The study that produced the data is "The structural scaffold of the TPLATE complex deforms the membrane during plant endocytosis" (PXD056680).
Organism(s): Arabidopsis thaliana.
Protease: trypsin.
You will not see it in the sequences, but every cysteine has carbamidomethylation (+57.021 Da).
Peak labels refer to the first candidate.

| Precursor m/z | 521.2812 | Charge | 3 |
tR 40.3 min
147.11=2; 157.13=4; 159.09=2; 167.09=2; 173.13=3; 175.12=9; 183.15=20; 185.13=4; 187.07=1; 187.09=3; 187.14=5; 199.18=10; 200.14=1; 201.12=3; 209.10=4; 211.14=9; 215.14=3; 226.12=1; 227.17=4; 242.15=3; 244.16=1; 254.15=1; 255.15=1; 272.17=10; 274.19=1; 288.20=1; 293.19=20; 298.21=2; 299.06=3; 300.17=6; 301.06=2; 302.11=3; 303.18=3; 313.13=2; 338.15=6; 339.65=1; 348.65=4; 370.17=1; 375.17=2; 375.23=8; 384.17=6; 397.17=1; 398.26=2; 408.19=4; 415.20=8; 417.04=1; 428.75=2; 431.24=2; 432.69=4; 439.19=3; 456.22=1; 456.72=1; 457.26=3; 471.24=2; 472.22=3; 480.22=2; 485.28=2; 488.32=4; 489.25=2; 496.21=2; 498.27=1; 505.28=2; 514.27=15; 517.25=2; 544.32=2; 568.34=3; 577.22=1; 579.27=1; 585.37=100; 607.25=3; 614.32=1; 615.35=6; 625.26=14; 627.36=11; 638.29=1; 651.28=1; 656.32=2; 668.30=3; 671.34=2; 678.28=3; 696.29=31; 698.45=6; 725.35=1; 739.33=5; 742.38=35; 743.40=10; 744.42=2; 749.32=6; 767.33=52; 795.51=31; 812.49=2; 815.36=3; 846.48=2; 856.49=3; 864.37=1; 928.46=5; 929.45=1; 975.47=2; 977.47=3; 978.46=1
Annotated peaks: 175.12 y1; 274.19 y2; 375.23 y3; 488.32 y4; 585.37 y5; 293.19 y5^2; 698.45 y6; 795.51 y7; 398.26 y7^2; 209.10 b2; 338.15 b3; 439.19 b4; 496.21 b5; 625.26 b6; 313.13 b6^2; 696.29 b7; 348.65 b7^2; 767.33 b8; 384.17 b8^2; 432.69 b9^2; 977.47 b10; 568.34 y5-17; 607.25 b6-18; 678.28 b7-18; 339.65 b7-18^2; 749.32 b8-18; 668.30 a7; 739.33 a8; 173.13 internal TV-28; 183.15 internal PI-28; 187.07 internal GE; 187.14 internal IT-28; 201.12 internal TV; 211.14 internal PI; 215.14 internal IT
First choice: AHETGEAAPIPITVR
Match probability: 99%
Modified residues: none
Molecular formula: C68H112N20O22
Monoisotopic mass: 1560.8260 Da
Precursor mass error: -2.7 ppm
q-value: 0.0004
Stretches of unproven order: A1-H2